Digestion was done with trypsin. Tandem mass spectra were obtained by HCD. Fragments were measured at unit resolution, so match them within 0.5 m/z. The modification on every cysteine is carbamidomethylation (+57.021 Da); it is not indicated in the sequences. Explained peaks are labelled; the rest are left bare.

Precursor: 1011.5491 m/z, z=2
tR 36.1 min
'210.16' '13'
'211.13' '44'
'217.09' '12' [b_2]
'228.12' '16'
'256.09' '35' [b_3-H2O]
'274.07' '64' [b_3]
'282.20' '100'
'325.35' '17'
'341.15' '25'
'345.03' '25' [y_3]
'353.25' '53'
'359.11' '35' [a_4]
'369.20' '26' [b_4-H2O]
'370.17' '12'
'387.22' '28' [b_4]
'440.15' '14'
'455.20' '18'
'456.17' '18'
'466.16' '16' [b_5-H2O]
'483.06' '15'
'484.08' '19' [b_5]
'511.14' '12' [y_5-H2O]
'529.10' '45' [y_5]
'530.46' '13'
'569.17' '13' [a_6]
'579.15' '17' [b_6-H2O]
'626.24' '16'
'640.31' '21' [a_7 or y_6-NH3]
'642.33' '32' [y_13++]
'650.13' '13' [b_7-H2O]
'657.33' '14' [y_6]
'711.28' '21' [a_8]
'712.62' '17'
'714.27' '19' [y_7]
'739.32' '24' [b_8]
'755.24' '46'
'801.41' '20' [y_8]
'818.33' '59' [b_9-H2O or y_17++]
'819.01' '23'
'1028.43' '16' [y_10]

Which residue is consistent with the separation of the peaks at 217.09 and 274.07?
The two peaks differ by 56.98; this matches glycine (G), residue mass 57.02.

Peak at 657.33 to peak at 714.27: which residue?
The difference is 56.94, which corresponds to glycine (G), residue mass 57.02.

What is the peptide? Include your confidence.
{"ESGLPIAAPSANLSGKPSPTK": "99%"}